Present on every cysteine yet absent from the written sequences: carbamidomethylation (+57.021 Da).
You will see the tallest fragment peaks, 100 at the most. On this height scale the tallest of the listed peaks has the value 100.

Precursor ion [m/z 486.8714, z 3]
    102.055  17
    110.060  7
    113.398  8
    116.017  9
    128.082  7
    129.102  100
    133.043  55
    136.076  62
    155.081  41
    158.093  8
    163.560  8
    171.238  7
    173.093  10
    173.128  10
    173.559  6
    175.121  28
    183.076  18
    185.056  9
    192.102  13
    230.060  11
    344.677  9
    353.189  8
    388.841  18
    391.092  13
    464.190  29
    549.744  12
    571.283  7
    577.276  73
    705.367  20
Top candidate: EACDDYKLCER, 0.99
Formula: C58H91N17O23S2
Precursor mass error: +0.6 ppm
Cleavages seen: 5 of 10
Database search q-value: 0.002
Protein match: Matrix Gla protein (Mgp, P08494)
Position in protein: 71-81
Observed mass: 1457.592 Da
Residues whose order the peaks leave open: E1-C3, D4-Y6, C9-E10
Fragment ions: y1 = 175.121, y3 = 464.190, y4 = 577.276, y5 = 705.367, y5 2+ = 353.189, y8 2+ = 549.744, y1-NH3 = 158.093, y5-NH3 2+ = 344.677, b2-H2O = 183.076, a1 = 102.055, a2 = 173.093, int. CDD = 391.092, C(cam) immonium = 133.043, Y immonium = 136.076

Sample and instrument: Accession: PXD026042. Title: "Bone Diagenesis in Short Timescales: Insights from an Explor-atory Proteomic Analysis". The biological material was derived from Rattus rattus. Sample conditions: material: limb bone; extract: acid-insoluble guanidine hydrochloride extract. Cleavage enzyme: trypsin. Analysis was carried out on Q Exactive HF.